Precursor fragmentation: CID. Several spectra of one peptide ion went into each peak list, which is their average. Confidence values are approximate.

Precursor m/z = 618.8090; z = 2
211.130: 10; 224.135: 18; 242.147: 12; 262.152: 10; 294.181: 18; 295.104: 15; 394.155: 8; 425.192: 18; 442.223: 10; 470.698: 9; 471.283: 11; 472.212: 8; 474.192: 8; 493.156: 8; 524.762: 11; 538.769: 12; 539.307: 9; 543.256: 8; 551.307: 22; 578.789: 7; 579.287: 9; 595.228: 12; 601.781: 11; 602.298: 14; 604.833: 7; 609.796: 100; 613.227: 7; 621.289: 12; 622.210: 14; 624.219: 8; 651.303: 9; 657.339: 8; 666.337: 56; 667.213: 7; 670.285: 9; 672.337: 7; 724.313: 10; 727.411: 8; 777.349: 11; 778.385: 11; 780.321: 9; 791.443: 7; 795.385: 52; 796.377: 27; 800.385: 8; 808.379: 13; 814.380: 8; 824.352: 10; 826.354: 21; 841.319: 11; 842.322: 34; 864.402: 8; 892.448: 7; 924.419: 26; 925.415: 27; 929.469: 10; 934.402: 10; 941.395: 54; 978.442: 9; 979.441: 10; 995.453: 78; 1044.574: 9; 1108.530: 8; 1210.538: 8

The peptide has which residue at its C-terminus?
Lysine (K)

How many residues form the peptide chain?
11 residues in total.

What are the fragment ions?
* 609.796 = precursor-H2O++
* 995.453 = y9
* 666.337 = y6
* 795.385 = y7
* 796.377 = y7 13C
* 925.415 = b9-H2O
* 924.419 = y8
* 551.307 = y5
* 826.354 = b8-H2O
* 425.192 = b4-NH3
* 294.181 = y2
* 224.135 = b2-H2O
* 242.147 = b2
* 442.223 = b4
* 979.441 = y9-NH3 13C
* 978.442 = y9-NH3
* 1108.530 = y10

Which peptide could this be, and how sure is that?
QLAEEDASVFK
ID confidence: almost certain, 99%
Other possibilities: none

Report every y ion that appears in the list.
y2, y5, y6, y7, y8, y9 and y10.

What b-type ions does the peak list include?
b2 and b4.

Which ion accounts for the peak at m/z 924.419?
m/z 924.419 represents y8, namely the last 8 residues (EEDASVFK), charge 1+.